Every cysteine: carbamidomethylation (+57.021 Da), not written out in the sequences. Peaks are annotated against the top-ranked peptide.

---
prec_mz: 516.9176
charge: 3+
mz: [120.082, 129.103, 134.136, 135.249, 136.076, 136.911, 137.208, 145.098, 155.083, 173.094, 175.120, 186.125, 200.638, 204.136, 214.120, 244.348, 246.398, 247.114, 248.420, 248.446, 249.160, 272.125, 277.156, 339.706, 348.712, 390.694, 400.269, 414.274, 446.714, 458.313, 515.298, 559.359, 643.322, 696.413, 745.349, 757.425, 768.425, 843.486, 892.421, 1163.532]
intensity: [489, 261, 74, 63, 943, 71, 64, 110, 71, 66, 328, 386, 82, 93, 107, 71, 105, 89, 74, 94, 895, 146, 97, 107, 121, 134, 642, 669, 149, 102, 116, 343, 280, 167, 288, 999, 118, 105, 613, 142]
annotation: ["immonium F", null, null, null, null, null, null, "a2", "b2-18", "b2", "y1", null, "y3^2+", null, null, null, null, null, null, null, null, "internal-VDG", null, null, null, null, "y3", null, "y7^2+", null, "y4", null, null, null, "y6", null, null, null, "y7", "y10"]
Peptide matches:
- ATNVDGVFDDDPKR, 0.99
Modified residues: none
Molecular formula: C65H101N19O25
Calculated monoisotopic mass: 1547.7216 Da
Intensity explained: 33%
Cleavages seen: 7 of 13
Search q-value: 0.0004
Neutral mass: 1547.731 Da
Order not shown by the fragments: A1-T2, N3-V4, D5-V7, P12-K13

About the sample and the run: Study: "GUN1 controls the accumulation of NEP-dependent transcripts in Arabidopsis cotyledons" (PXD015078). Sampled organism(s): Arabidopsis thaliana. Conditions of this sample: strain: Col-0; genotype: wild type; material: seedlings (cotyledons); treatment: lincomycin; time: 6 days after sowing; extract: soluble protein fraction. The peptides come from proteins digested with trypsin. Instrument for these spectra: Q Exactive.